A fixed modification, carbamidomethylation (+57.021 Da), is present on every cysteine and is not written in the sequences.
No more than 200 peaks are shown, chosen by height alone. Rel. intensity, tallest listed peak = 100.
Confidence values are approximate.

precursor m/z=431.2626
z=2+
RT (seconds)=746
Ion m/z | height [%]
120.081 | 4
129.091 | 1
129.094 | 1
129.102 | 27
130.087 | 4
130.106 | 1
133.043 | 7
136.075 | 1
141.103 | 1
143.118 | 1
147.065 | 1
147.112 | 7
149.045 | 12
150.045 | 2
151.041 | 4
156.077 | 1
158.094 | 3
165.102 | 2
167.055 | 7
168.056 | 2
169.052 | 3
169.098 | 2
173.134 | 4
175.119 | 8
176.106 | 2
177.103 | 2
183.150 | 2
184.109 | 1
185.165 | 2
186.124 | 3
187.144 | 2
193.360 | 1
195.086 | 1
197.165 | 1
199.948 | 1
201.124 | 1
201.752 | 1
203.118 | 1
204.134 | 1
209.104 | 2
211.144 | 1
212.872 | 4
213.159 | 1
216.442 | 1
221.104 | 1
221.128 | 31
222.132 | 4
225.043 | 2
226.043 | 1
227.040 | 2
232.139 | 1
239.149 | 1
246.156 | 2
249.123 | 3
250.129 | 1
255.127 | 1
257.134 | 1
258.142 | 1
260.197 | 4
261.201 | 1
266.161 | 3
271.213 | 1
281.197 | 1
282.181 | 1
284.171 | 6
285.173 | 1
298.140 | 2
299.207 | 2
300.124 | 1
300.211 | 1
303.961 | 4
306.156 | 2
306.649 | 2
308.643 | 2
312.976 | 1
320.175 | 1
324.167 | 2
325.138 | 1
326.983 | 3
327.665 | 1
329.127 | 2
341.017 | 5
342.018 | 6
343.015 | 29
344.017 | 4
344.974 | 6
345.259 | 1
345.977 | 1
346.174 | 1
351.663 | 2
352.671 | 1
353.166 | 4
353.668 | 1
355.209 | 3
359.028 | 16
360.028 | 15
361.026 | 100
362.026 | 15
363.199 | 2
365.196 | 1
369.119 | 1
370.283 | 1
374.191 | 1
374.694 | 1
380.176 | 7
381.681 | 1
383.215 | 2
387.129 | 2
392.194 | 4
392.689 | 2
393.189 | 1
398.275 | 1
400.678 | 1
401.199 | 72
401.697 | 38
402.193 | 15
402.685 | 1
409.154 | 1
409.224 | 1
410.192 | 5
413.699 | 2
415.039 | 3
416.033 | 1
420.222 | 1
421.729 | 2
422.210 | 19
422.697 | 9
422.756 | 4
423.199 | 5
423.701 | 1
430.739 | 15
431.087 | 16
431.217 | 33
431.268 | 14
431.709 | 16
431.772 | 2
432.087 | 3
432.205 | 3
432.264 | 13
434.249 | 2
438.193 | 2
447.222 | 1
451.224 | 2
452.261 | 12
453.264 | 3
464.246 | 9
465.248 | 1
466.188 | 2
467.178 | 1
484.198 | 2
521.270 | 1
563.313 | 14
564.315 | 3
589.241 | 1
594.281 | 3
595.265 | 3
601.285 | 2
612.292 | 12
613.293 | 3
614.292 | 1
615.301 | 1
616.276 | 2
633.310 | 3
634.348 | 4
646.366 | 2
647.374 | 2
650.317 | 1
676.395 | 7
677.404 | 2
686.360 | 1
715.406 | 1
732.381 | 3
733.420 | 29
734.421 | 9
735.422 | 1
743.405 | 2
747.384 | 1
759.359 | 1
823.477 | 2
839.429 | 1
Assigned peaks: 158.094: y1-NH3; 169.098: b2-NH3; 175.119: y1; 186.124: b2; 271.213: a3; 281.197: b3-H2O; 282.181: b3-NH3; 299.207: b3; 300.211: b3 13C; 346.174: y3-NH3; 363.199: y3; 370.283: a4; 398.275: b4; 447.222: y4-NH3; 464.246: y4; 465.248: y4 13C; 563.313: y5; 564.315: y5 13C; 676.395: y6; 677.404: y6 13C; 715.406: y7-H2O; 733.420: y7; 734.421: y7 13C; 735.422: y7 13C2
Interpretation: KGIVTTSR - very likely, 90%
Mods: none
Formula: C36H68N12O12
Calculated mass: 860.5080 Da
Matched intensity: 11%
From protein: Prostaglandin F2 receptor negative regulator (PTGFRN, Q9P2B2)
Precursor neutral mass: 860.511 Da
Order not shown by the fragments: T6-S7
Looks chimeric with: TFCPAHK (2+), giving 147.112: y1; 249.123: b2; 284.171: y2; 355.209: y3; 409.154: b3; 452.261: y4; 612.292: y5; 759.359: y6

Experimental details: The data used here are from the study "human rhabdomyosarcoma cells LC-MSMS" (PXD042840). Sample from Homo sapiens. The digestion used trypsin. For these measurements the instrument was Q Exactive HF and fragmentation was done by HCD.